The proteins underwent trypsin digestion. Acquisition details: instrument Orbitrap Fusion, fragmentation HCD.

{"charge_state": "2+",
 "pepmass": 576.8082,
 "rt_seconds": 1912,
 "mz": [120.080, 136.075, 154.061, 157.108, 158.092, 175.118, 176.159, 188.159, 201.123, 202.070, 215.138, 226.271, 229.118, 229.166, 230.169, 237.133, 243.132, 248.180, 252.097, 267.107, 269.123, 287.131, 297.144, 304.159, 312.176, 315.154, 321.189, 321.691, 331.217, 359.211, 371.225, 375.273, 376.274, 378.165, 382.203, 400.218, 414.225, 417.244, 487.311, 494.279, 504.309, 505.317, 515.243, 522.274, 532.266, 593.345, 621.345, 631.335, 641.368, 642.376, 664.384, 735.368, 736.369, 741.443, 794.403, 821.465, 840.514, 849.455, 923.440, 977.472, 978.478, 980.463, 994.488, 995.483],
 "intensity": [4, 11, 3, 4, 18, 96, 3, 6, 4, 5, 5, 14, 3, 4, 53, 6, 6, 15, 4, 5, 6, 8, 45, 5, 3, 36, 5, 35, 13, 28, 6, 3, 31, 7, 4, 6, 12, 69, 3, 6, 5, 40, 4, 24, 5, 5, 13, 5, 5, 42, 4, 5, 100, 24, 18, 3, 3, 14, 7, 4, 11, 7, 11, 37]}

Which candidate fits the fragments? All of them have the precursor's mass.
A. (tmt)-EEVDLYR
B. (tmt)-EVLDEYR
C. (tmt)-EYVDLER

C ((tmt)-EYVDLER). The b and y ions that match come to 3 for A, 3 for B and 11 for C.

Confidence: 99%
Assigned peaks:
136.08: immonium Y
157.11: y1-H2O
158.09: y1-NH3
175.12: y1
201.12: internal-DL-CO
215.14: internal-LE-CO
229.12: internal-DL
230.17: intact tag
243.13: internal-LE
287.13: y2-NH3
304.16: y2
331.22: a1
359.21: b1
378.17: internal-YVD
400.22: y3-NH3
417.24: y3
494.28: a2
515.24: y4-NH3
522.27: b2
532.27: y4
593.35: a3
621.35: b3
631.34: y5
736.37: b4
794.40: y6
849.46: b5